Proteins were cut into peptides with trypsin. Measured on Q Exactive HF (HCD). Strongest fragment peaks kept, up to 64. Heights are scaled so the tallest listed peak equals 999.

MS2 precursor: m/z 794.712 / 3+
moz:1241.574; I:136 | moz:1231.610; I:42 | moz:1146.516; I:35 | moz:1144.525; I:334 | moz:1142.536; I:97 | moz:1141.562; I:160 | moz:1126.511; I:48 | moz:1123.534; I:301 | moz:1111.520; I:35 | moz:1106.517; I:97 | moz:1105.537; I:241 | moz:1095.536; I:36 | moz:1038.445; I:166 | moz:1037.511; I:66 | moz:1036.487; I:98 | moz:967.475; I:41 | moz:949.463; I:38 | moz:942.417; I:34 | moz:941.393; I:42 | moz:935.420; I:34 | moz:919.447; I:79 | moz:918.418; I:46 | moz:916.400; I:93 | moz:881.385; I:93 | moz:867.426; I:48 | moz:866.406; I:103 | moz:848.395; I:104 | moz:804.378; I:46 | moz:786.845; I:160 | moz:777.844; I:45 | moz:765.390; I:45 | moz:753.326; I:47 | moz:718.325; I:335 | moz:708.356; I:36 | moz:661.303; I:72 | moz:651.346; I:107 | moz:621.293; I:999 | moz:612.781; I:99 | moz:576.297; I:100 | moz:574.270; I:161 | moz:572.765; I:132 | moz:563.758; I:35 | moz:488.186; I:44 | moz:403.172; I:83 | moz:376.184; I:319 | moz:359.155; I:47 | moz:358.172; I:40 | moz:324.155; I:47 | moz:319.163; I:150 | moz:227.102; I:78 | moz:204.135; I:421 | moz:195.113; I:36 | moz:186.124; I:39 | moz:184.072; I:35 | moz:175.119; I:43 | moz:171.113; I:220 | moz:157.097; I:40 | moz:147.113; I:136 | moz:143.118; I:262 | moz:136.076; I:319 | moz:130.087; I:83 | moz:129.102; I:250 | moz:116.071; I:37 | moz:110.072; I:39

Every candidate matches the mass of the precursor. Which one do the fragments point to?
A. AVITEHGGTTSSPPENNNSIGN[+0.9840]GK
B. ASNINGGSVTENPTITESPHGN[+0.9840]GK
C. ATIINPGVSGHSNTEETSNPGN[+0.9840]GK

Option: A; peptide: AVITEHGGTTSSPPENNNSIGN[+0.9840]GK. b and y ions that find a matching peak: 19 for A, 7 for B and 7 for C.

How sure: 99%
Ion assignments: 621.293 is y12(2+); 204.135 is y2; 1144.525 is y11; 376.184 is y4; 1123.534 is b12-H2O; 143.118 is a2; 129.102 is y1-H2O; 171.113 is b2; 1141.562 is b12; 319.163 is y3; 147.113 is y1; 1241.574 is y12; 572.765 is y11(2+); 651.346 is b6; 866.406 is y18(2+); 576.297 is y6; 612.781 is y12-NH3(2+); 1106.517 is y22(2+); 130.087 is y1-NH3; 227.102 is PE internal; 1126.511 is y11-H2O; 359.155 is y4-NH3; 324.155 is PPE internal; 918.418 is y9; 804.378 is y8; 765.390 is b8; 967.475 is b10; 358.172 is y4-H2O; 186.124 is y2-H2O; 110.072 is imm(H); 949.463 is b10-H2O; 195.113 is PP internal; 708.356 is b7; 563.758 is y11-H2O(2+)